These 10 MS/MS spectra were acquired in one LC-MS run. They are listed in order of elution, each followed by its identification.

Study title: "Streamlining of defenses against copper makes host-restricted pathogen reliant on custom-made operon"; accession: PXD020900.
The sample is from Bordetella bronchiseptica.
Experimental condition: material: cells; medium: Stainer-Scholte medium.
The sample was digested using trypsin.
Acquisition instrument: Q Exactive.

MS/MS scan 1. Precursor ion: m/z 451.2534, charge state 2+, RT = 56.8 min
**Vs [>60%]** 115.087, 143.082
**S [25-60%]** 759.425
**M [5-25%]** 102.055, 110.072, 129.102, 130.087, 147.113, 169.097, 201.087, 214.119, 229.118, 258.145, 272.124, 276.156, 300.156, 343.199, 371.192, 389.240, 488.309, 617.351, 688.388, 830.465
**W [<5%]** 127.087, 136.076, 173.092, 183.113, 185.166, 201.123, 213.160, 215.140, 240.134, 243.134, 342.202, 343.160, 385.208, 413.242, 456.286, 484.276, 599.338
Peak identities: y1+ = 147.113, y2+ = 276.156, y3+ = 389.240, y4+ = 488.309, y5+ = 617.351, y6+ = 688.388, y7+ = 759.425, y8+ = 830.465, b2+ = 143.082, b3+ = 214.119, y1-H2O+ = 129.102, y1-NH3+ = 130.087, y2-H2O+ = 258.145, y5-H2O+ = 599.338, a2+ = 115.087, internal AE-CO = 173.092, internal VL-CO = 185.166, internal AE = 201.087, internal EV-CO = 201.123, internal VL = 213.160, internal LE-CO = 215.140, internal EV = 229.118, internal LE = 243.134, internal AAE = 272.124, internal AEV = 300.156, internal EVL = 342.202, internal AAAE = 343.160, internal AAEV = 371.192, internal AEVL = 413.242, Imm-E = 102.055
Leading candidate: AAAAEVLEK - 0.99
Calculated mass: 900.4916 Da | Matched intensity: 92% | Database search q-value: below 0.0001 | Protein match: Ribonucleoside-diphosphate reductase (L490_4198, A0ABR4RHX3) | Precursor neutral mass: 900.492 Da | Residues whose order the peaks leave open: none

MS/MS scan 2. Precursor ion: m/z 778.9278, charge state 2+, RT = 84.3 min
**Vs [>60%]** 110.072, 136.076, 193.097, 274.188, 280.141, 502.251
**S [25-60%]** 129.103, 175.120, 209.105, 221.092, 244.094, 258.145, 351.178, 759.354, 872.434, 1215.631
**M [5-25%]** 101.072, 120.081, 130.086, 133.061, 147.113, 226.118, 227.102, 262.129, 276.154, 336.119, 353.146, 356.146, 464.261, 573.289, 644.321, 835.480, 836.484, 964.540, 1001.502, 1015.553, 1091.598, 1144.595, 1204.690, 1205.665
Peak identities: y1+ = 175.120, y9+ = 1015.553, y10+ = 1144.595, y11+ = 1215.631, Imm-Q = 101.072
Leading candidate: VNKAESDQVVQALR - 0.90
Calculated mass: 1555.8318 Da | Matched intensity: 8% | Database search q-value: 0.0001 | Protein match: Peptidase, S9A/B/C family, catalytic domain protein (L490_2918, A0ABR4RBN1) | Precursor neutral mass: 1555.841 Da | Residues whose order the peaks leave open: V1-K3, S6-L13
Probably co-isolated: AAHALQGAPHVIDVR/2 at m/z 777.93, with y2+ = 274.188, b3+ = 280.141, b4+ = 351.178, b5+ = 464.261, y7+ = 835.480, y10+ = 1091.598

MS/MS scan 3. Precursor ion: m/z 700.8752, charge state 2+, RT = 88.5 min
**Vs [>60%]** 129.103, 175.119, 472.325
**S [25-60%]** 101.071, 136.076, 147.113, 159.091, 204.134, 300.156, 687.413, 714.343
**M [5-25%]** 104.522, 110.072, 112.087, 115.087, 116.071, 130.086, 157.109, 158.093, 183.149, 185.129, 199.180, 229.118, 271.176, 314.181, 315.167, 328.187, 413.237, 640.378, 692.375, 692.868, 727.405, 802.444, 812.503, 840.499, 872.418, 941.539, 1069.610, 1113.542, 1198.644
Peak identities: y1+ = 175.119, y7+ = 687.413, y8+ = 802.444, b6+ = 714.343, b8+ = 872.418, b11+ = 1113.542, y1-H2O+ = 157.109, y1-NH3+ = 158.093, y2-NH3+ = 271.176, prec-NH3++ = 692.375, Imm-R-NH3 = 112.087
Leading candidate: RIEAEDTGVAALR - 0.90
Calculated mass: 1399.7419 Da | Matched intensity: 32% | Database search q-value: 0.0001 | Protein match: Oxidoreductase, NAD-binding domain protein (L490_5013, A0ABR4RGN3) | Precursor neutral mass: 1399.736 Da | Residues whose order the peaks leave open: R1-E5, T7-G8, V9-A11

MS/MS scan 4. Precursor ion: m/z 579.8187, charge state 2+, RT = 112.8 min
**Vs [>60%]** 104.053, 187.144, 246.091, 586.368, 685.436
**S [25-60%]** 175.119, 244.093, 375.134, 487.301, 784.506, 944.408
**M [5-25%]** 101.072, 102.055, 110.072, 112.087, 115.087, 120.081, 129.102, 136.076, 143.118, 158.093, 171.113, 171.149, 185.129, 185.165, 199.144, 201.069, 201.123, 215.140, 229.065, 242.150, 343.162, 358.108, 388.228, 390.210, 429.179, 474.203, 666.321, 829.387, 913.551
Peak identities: y1+ = 175.119, y4+ = 388.228, y5+ = 487.301, y6+ = 586.368, y7+ = 685.436, y8+ = 784.506, y9+ = 913.551, b2+ = 246.091, b3+ = 375.134, b4+ = 474.203, y1-NH3+ = 158.093, b2-NH3+ = 229.065, b3-NH3+ = 358.108, internal VA-CO = 143.118, internal VA = 171.113, internal VV-CO = 171.149, internal VV = 199.144, internal VAA = 242.150, internal NE = 244.093, internal NEV = 343.162, Imm-E = 102.055, Imm-M = 104.053, Imm-R-NH3 = 112.087
Leading candidate: MNEVVVVAAAR - 0.99
Calculated mass: 1157.6227 Da | Matched intensity: 64% | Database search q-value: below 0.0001 | Protein match: Acetyl-CoA C-acyltransferase (L490_3211, A0ABR4R9I9) | Precursor neutral mass: 1157.623 Da | Residues whose order the peaks leave open: M1-N2
Probably co-isolated: TIDYFEGTGR/2 at m/z 579.78, with b2+ = 215.140, y4+ = 390.210, y6+ = 666.321, y7+ = 829.387, y8+ = 944.408

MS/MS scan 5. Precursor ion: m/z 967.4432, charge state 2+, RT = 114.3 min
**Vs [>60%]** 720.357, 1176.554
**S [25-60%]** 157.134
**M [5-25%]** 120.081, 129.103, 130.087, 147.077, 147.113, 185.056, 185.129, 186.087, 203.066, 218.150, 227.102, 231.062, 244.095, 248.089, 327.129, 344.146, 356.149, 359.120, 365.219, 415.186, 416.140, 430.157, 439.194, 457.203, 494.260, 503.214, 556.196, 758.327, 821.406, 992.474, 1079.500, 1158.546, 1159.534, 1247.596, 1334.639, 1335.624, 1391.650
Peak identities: y1+ = 147.113, y2+ = 218.150, y3+ = 365.219, y4+ = 494.260, y6+ = 720.357, y7+ = 821.406, y9+ = 992.474, y10+ = 1079.500, y11+ = 1176.554, y12+ = 1247.596, y13+ = 1334.639, y14+ = 1391.650, b2+ = 185.129, b4+ = 415.186, b8+ = 758.327, y1-H2O+ = 129.103, y1-NH3+ = 130.087, y11-H2O+ = 1158.546, y11-NH3+ = 1159.534, a2+ = 157.134, internal QG = 186.087, internal DD-CO = 203.066, internal PE = 227.102, internal DD = 231.062, internal DQ = 244.095, internal LDD = 344.146, internal DDQ = 359.120, internal DDQG = 416.140, internal PSGNT = 457.203, internal PEEF = 503.214, Imm-F = 120.081
Leading candidate: ALDDQGSAPSGNTPEEFAK - 0.99
Calculated mass: 1932.8701 Da | Matched intensity: 86% | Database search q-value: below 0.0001 | Protein match: Tripartite tricarboxylate transporter family receptor (L490_3873, A0ABR4RAC9) | Precursor neutral mass: 1932.872 Da | Residues whose order the peaks leave open: A1-L2, G11-N12, P14-E15

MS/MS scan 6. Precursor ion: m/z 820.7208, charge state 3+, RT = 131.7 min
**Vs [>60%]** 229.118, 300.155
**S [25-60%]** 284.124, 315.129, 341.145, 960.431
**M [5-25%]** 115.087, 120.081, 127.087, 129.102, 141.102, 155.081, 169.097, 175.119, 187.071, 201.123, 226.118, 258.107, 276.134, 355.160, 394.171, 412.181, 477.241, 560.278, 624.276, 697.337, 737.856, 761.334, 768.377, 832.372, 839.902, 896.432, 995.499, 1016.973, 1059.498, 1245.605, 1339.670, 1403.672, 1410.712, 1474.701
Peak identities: y1+ = 175.119, y4+ = 477.241, y5+ = 624.276, y6+ = 761.334, y7+ = 832.372, y8+ = 960.431, y9+ = 1059.498, y11+ = 1245.605, y13+ = 1403.672, y14+ = 1474.701, y14++ = 737.856, y16++ = 839.902, y20++ = 1016.973, b2+ = 229.118, b3+ = 300.155, y5-CH4SO+ = 560.278, y6-CH4SO+ = 697.337, y7-CH4SO+ = 768.377, y8-CH4SO+ = 896.432, y9-CH4SO+ = 995.499, y13-CH4SO+ = 1339.670, y14-CH4SO+ = 1410.712, a2+ = 201.123, internal GP-CO = 127.087, internal PA-CO = 141.102, internal GP = 155.081, internal PA = 169.097, internal DA = 187.071, internal AGP = 226.118, internal DAA = 258.107, internal AGF = 276.134, internal PAD = 284.124, internal DAAG = 315.129, internal GPAD = 341.145, internal PADA = 355.160, internal PADAG = 412.181, Imm-F = 120.081
Leading candidate: IDAAGPADAGFAGTSVVQAHM[Oxidation]TNSR - 0.99
Calculated mass: 2459.1499 Da | Matched intensity: 95% | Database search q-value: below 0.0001 | Protein match: Hydantoinase B/oxoprolinase (L490_2794, A0ABR4RJK1) | Precursor neutral mass: 2459.141 Da | Residues whose order the peaks leave open: I1-D2, A4-G5, P6-A9, G10-F11, G13-T14, S15-V16, T22-S24

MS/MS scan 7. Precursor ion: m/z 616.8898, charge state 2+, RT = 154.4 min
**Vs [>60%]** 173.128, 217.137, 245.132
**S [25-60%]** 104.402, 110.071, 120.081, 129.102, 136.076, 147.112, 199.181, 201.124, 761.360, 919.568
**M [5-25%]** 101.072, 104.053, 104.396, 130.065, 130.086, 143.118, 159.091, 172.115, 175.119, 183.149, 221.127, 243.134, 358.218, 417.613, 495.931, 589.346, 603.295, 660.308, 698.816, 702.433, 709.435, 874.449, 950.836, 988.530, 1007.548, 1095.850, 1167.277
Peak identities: y1+ = 147.112, y6+ = 709.435, y8+ = 919.568, b2+ = 201.124, y1-H2O+ = 129.102, y1-NH3+ = 130.086, a2+ = 173.128, internal PLHQL = 589.346, internal PLHQLL = 702.433, Imm-Q = 101.072, Imm-H = 110.071
Leading candidate: SILPLHQLLAK - 0.90
Calculated mass: 1231.7652 Da | Matched intensity: 37% | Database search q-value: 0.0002 | Protein match: sn-glycerol-3-phosphate-binding periplasmic protein UgpB (ugpB, A0A0H3LQK4) | Precursor neutral mass: 1231.765 Da | Residues whose order the peaks leave open: S1-I2, P4-L5, H6-A10
Probably co-isolated: MLLITGPNMGGK/2 at m/z 616.33, with b2+ = 245.132, b3+ = 358.218, y6+ = 603.295, y8+ = 761.360, y9+ = 874.449

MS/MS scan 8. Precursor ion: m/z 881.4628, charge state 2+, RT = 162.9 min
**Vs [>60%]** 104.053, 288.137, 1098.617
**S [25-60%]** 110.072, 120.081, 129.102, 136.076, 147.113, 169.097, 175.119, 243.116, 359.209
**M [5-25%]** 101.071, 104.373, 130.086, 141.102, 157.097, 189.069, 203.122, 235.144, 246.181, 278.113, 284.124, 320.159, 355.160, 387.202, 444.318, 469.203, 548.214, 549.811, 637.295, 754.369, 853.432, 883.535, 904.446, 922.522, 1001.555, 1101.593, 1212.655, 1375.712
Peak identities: y1+ = 147.113, y2+ = 246.181, y4+ = 444.318, y10+ = 1001.555, y11+ = 1098.617, y11++ = 549.811, y12+ = 1212.655, y13+ = 1375.712, b2+ = 157.097, b3+ = 288.137, b4+ = 387.202, y1-NH3+ = 130.086, a2+ = 129.102, a4+ = 359.209, internal GM = 189.069, internal YN = 278.113, internal PGE = 284.124, internal PGEA = 355.160, internal PGEAN = 469.203, Imm-M = 104.053, Imm-Y = 136.076
Leading candidate: VGMVYNPGEANSVVVVK - 0.99
Calculated mass: 1760.9131 Da | Matched intensity: 65% | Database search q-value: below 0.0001 | Protein match: Oligopeptide ABC transporter, oligopeptide-binding protein (L490_3203, A0ABR4RC59) | Precursor neutral mass: 1760.911 Da | Residues whose order the peaks leave open: V1-G2, G8-V13

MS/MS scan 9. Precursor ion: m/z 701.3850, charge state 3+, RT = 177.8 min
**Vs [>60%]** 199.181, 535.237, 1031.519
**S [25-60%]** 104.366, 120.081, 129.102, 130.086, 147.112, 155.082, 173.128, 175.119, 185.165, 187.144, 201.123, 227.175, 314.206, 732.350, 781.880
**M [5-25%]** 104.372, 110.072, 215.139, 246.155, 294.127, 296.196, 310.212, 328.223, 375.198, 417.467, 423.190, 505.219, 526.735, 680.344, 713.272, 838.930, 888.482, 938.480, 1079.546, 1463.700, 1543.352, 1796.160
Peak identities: y1+ = 147.112, y14+ = 1463.700, y14++ = 732.350, y15++ = 781.880, y18++ = 938.480, b2+ = 227.175, b3+ = 328.223, y1-H2O+ = 129.102, y1-NH3+ = 130.086, b3-H2O+ = 310.212, a2+ = 199.181, internal LTV-H2O = 296.196, internal LTV = 314.206
Leading candidate: ILTVLVGADSEATRAEESLK - 0.90
Calculated mass: 2101.1267 Da | Matched intensity: 40% | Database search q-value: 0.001 | Protein match: serine-type D-Ala-D-Ala carboxypeptidase (L490_5024, A0ABR4RFS0) | Precursor neutral mass: 2101.133 Da | Residues whose order the peaks leave open: V4-L5, G7-L19

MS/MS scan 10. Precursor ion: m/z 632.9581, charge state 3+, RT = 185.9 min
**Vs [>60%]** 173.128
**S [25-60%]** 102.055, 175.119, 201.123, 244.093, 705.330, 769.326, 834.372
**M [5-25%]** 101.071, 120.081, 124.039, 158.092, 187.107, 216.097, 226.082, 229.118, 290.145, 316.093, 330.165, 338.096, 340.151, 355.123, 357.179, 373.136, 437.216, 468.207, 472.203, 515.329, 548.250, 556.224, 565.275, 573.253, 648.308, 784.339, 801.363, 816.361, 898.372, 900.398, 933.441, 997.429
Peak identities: y1+ = 175.119, y2+ = 290.145, y3+ = 437.216, y4+ = 565.275, y6+ = 769.326, y7+ = 898.372, y8+ = 997.429, b2+ = 201.123, b3+ = 330.165, b5+ = 573.253, b7+ = 801.363, y1-NH3+ = 158.092, y4-NH3+ = 548.250, y5-CH4SO+ = 648.308, y6-CH4SO+ = 705.330, y7-CH4SO+ = 834.372, y8-CH4SO+ = 933.441, b5-NH3+ = 556.224, b7-NH3+ = 784.339, a2+ = 173.128, internal EN-CO = 216.097, internal EN-H2O = 226.082, internal LD = 229.118, internal EN = 244.093, internal ENE-H2O = 355.123, internal LEN = 357.179, internal ENE = 373.136, internal NELD = 472.203, Imm-Q = 101.071, Imm-E = 102.055, Imm-F = 120.081
Leading candidate: SLENELDVVEGM[Oxidation]QFDR - 0.99
Calculated mass: 1895.8571 Da | Matched intensity: 90% | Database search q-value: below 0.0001 | Protein match: Chaperonin GroEL (groEL, Q7WNS4) | Precursor neutral mass: 1895.852 Da | Residues whose order the peaks leave open: S1-L2, N4-E5, L6-D7, G11-M12